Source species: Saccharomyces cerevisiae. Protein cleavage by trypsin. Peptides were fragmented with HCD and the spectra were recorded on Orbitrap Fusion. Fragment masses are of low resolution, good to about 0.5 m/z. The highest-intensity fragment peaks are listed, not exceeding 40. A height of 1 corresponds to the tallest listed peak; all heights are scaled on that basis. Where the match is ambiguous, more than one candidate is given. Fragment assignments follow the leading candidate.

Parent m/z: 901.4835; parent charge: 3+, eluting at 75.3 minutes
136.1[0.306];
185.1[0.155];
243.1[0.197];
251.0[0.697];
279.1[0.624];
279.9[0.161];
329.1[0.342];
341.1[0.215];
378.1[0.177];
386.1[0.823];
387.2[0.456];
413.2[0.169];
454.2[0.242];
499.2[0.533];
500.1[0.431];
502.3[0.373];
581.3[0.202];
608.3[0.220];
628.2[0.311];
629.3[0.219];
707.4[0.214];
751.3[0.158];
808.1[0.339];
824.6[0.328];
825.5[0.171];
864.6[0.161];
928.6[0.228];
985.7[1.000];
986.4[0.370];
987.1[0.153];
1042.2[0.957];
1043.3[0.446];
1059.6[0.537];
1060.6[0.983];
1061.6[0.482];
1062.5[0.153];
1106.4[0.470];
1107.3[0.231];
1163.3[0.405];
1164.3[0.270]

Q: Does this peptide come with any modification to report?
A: Yes, the following: a heavy SILAC label on R22 and a heavy SILAC label on R23.

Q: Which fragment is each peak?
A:
185.1  y1 +R[Label:13C(6)15N(4)]
454.2  y7^2+
502.3  y8^2+ +P
581.3  y10^2+ +GT
751.3  y13^2+ +QVL
808.1  y14^2+ +L
864.6  y15^2+ +I
928.6  y16^2+ +Q
985.7  y17^2+ +N
1042.2  y18^2+ +L
1106.4  y19^2+ +Q
1163.3  y20^2+ +N
279.1  b2 +DY
378.1  b3 +V
251.0  a2
1060.6  b19-H2O^2+ or a9
136.1  imm Y

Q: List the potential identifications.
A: DYVNQLNQILQVLGTPPDETLR[Label:13C(6)15N(4)]R[Label:13C(6)15N(4)] [confident]

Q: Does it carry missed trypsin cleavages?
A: None present.